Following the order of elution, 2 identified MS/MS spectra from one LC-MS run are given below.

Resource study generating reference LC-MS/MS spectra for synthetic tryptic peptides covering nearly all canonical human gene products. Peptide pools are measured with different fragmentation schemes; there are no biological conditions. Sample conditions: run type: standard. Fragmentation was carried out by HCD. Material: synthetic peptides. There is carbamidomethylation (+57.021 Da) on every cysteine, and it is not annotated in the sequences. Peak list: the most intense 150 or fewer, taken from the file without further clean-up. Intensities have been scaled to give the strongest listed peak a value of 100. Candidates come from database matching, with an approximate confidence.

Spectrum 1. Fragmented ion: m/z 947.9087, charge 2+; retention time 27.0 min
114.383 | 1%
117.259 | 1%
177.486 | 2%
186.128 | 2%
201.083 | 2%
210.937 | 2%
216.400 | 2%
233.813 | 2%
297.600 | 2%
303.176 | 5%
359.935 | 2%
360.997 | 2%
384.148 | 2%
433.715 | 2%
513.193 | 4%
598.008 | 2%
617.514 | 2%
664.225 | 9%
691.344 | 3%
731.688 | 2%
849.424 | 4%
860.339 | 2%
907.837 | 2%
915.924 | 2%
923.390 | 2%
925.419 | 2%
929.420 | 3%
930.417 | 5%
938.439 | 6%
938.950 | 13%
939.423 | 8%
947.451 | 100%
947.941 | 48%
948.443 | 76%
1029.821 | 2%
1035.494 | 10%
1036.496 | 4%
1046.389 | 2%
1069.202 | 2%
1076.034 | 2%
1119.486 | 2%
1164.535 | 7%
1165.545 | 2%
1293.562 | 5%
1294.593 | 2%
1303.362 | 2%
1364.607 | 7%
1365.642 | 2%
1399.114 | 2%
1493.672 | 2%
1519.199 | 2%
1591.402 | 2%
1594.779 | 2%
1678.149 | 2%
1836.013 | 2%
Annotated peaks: 303.176 (y3); 691.344 (y7); 849.424 (y9); 1035.494 (y11); 1164.535 (y12); 1293.562 (y13); 1364.607 (y14); 1493.672 (y15); 860.339 (b9); 1046.389 (b11); 384.148 (b5-H2O); 513.193 (b6-H2O); 1036.496 (y11 M+1); 1165.545 (y12 M+1)
Candidate peptides:
1. EGGSAEAEEGEGTGSMLGAR: strong
Matched intensity: 15%
Bond coverage: 8 of 19

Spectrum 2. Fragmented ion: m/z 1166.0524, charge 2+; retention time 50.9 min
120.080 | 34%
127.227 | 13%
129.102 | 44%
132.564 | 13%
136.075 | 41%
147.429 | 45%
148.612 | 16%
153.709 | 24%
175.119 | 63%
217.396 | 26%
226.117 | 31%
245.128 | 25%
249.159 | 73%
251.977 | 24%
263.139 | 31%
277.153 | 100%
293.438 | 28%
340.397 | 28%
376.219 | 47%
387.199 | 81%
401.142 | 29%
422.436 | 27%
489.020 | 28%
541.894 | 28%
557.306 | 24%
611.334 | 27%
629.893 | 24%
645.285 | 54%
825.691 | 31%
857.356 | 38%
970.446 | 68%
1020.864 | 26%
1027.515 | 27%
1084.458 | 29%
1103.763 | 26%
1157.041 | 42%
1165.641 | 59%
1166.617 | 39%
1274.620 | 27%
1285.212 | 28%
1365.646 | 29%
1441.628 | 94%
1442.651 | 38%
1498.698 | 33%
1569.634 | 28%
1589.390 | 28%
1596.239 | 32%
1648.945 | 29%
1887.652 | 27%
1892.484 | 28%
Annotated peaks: 175.119 (y1); 387.199 (y3); 645.285 (y5); 857.356 (y7); 970.446 (y8); 1441.628 (y12); 277.153 (b2); 376.219 (b3); 249.159 (a2); 1157.041 (precursor-H2O^2+); 226.117 (internal PQ); 263.139 (internal YV); 136.075 (Y immonium)
Candidate peptides:
1. LYVIGGWTPQMDLPDEEPDR: strong
Matched intensity: 42%
Bond coverage: 8 of 19